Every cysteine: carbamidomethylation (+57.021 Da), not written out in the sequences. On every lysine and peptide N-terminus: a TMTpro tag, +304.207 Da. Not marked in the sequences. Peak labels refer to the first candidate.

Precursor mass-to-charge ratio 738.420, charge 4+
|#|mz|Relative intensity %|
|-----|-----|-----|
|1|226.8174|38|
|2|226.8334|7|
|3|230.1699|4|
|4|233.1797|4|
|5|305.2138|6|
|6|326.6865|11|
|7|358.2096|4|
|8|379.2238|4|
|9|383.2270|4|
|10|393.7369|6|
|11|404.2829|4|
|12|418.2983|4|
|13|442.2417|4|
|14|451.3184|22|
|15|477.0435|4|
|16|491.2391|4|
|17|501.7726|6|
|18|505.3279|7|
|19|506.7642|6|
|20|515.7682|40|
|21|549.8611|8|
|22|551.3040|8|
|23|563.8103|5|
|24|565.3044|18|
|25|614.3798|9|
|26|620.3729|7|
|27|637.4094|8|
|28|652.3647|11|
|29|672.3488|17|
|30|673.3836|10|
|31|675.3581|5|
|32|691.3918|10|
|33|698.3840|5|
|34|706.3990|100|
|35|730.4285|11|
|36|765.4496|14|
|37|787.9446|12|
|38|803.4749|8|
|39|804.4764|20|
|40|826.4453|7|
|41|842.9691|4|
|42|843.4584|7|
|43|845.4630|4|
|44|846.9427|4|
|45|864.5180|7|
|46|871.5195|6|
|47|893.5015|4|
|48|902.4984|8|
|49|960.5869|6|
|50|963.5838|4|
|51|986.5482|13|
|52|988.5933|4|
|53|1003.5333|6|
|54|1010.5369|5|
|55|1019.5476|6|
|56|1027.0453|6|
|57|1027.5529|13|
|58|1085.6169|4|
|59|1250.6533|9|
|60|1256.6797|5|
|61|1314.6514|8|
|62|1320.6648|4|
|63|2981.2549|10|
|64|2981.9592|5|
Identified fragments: 305.2138 = cleaved tag; 451.3184 = y1; 505.3279 = b2; 549.8611 = y4^2; 614.3798 = y5^2; 652.3647 = b3; 765.4496 = b4; 864.5180 = b5; 893.5015 = y10^2; 963.5838 = b6
Possible peptides:
* TVM(ox)IVVSDSQETIENTKK (confidence 98%)
Mods: oxidation on M3
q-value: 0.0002
Protein's organism: Bdellovibrio bacteriovorus
Neutral mass: 2949.651 Da
Residues whose order the peaks leave open: T1-V2, S7-D8, S9-I13, N15-K17
Probable second peptide in the scan: VFM(ox)QPASEGTGIIAGGAMR (3+), giving 491.2391 = y5; 675.3581 = y7; 698.3840 = b3; 826.4453 = b4; 845.4630 = y9; 1003.5333 = y11

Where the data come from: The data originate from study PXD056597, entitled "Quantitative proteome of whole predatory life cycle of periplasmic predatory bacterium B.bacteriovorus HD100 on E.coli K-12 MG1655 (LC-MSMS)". The biological source of the sample is Bdellovibrio bacteriovorus HD100. Cleavage enzyme: trypsin. Spectrometer: Orbitrap Fusion Lumos.